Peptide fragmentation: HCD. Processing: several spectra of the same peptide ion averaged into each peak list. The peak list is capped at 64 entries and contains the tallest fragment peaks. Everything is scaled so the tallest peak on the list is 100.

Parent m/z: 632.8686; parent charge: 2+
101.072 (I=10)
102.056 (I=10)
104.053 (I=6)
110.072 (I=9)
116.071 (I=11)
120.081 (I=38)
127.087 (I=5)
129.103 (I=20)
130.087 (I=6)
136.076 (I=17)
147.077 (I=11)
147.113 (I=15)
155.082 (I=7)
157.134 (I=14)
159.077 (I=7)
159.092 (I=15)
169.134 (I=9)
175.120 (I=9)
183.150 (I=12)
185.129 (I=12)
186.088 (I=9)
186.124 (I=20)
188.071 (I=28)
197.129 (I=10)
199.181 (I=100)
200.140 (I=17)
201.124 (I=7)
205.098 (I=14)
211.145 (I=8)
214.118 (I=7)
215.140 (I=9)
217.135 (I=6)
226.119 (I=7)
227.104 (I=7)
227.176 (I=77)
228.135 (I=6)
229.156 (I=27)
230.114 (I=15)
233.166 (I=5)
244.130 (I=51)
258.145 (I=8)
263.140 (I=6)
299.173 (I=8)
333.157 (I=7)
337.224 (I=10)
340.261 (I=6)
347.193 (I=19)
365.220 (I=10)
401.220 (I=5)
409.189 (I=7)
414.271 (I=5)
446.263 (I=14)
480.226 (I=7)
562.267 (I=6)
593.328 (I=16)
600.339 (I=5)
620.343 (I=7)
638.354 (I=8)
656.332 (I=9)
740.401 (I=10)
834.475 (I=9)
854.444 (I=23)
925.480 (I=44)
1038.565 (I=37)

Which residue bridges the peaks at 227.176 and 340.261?
Here the gap is 113.085, a match for leucine or isoleucine (L/I) with its residue mass of 113.084.

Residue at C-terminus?
Residue: lysine (K).

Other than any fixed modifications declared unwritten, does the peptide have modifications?
No, none.

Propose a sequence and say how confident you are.
LLIANFFVAEK
ID confidence: 99%

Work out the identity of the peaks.
* 102.06 = immonium E
* 120.08 = immonium F
* 129.10 = y1-H2O
* 130.09 = y1-NH3
* 147.11 = y1
* 157.13 = internal-IA-CO
* 185.13 = internal-IA
* 186.09 = internal-AN
* 199.18 = a2
* 227.18 = b2
* 258.15 = y2-H2O
* 299.17 = internal-IAN
* 333.16 = internal-ANF
* 340.26 = b3
* 347.19 = y3
* 409.19 = internal-NFF
* 446.26 = y4
* 480.23 = internal-ANFF
* 593.33 = y5
* 740.40 = y6
* 854.44 = y7
* 925.48 = y8
* 1038.57 = y9

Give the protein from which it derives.
Uncharacterized protein YjaA (yjaA, P09162), residues 35 to 45.

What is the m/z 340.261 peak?
The ion b3 gives the peak at m/z 340.261; it corresponds to the first 3 residues (LLI), charge 1+.

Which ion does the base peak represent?
At m/z 199.181: a2, corresponding to the first 2 residues (LL), charge 1+, minus CO.

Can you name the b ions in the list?
b2 and b3.